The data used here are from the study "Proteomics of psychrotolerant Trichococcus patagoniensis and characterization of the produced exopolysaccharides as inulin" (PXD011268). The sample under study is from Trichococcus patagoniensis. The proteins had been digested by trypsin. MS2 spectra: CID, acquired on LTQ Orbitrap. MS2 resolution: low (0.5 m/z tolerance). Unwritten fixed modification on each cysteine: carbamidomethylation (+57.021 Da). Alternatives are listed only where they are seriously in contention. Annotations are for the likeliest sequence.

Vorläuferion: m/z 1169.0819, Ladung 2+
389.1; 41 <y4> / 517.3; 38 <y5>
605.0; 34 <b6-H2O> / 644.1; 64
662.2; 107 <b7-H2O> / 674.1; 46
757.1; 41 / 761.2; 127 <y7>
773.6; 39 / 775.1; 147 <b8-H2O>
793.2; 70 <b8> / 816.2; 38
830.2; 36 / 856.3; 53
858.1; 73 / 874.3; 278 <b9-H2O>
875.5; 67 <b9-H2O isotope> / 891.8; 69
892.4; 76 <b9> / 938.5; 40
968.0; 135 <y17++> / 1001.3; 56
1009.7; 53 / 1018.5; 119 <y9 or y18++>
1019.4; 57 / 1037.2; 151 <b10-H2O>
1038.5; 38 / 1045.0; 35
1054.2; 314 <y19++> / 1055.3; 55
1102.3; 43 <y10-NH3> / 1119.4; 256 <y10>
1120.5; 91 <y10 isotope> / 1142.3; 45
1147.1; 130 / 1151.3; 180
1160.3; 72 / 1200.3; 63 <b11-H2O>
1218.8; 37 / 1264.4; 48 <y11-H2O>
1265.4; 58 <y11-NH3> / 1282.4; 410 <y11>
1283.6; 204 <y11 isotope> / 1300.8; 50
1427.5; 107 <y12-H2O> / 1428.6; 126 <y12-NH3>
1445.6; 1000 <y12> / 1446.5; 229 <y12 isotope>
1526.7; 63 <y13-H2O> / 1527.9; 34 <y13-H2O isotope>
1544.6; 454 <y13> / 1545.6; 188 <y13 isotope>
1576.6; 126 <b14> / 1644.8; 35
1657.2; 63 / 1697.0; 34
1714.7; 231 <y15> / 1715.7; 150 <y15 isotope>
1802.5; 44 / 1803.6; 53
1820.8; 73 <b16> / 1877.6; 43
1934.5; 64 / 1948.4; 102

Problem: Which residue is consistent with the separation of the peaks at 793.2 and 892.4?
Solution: Gap of 99.2 observed, consistent with residue mass 99.1 for valine (V).

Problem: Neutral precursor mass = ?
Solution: The neutral mass is 2336.149 Da, from (m/z − 1.00728) × 2.

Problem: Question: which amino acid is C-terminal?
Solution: The residue is lysine (K).

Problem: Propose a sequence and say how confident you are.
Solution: TEATGYGLVYYTQEMLKANGK (prob. 99%)

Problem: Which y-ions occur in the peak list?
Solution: y4, y5, y7, y10, y11, y12, y13, y15, y17 and y19.